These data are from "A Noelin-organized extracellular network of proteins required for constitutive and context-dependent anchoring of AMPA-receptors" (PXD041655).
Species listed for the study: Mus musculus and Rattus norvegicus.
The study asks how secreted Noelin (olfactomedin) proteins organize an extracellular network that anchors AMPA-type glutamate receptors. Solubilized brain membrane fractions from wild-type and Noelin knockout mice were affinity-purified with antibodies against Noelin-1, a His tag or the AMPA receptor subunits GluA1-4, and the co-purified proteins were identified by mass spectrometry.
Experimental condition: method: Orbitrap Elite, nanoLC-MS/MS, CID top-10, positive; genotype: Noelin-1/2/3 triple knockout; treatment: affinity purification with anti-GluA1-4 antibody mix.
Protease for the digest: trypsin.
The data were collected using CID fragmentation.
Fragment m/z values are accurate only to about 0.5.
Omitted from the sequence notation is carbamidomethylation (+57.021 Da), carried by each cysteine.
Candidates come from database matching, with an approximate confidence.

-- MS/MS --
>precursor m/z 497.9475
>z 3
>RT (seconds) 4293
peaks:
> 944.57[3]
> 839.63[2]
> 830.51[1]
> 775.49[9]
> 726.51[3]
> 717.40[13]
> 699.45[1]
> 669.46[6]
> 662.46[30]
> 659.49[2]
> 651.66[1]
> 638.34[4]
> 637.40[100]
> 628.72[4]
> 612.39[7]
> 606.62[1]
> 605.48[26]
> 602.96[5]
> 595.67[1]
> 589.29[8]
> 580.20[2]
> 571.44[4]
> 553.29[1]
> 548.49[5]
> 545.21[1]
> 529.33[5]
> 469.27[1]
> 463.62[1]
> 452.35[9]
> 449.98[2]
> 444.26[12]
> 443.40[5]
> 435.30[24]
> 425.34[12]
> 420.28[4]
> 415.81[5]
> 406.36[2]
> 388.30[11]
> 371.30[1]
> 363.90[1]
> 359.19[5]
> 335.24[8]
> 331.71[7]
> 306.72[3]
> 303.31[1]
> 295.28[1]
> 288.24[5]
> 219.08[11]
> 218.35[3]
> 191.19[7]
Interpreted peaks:
191.19 a2
218.35 y3^2
219.08 b2
331.71 y6^2
359.19 b7^2
388.30 y7^2
415.81 b8^2
435.30 y3
444.26 b9^2
452.35 y8^2
529.33 b11^2
548.49 y4
589.29 b6
602.96 b12^2
605.48 y5
606.62 y5 isotope
637.40 y12^2
662.46 y6
717.40 b7
775.49 y7
830.51 b8
944.57 b10
Ranked matches:
1) AFPSSVQIGGLFIR, 99%
PTMs: none | Chemical formula: C70H110N18O18 | Calculated monoisotopic mass: 1490.8245 Da | Precursor mass error: -2.6 ppm | Intensity explained: 78% | Bond coverage: 8 of 13 | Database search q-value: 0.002 | Precursor neutral mass: 1490.821 Da | Peptide ends: one end was not made by the enzyme | Residues the ladder does not order: A1-F2, P3-V6, I13-R14